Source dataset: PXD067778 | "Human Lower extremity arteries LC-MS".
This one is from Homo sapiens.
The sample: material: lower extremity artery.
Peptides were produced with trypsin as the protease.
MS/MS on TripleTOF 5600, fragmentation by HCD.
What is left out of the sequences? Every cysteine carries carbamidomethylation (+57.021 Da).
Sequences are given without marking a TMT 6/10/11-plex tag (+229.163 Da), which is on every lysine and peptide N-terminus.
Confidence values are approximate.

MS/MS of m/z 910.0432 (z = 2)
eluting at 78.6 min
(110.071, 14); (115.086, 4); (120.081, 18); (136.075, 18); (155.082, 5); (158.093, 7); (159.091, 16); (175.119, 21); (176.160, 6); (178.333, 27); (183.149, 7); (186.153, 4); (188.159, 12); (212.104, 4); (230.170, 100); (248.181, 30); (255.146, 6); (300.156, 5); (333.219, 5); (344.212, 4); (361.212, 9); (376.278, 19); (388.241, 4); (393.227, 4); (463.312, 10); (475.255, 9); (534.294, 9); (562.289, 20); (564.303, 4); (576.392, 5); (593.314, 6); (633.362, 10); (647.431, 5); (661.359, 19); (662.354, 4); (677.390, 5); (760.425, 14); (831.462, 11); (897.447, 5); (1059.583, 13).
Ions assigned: 376.278 -> y1 +K, 463.312 -> y2 +S, 576.392 -> y3 +I, 647.431 -> y4 +A, 361.212 -> b1 +M, 475.255 -> b2 +N, 562.289 -> b3 +S, 661.359 -> b4 +V, 760.425 -> b5 +V, 831.462 -> b6 +A, 1059.583 -> b8 +LD, 333.219 -> a1, 534.294 -> a3, 633.362 -> a4, 300.156 -> internal ALD, 230.170 -> cleaved tag
Candidate: MNSVVALDLAISK - very strong, 99%
Share of listed intensity explained: 53% | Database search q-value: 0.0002 | Precursor neutral mass: 1818.072 Da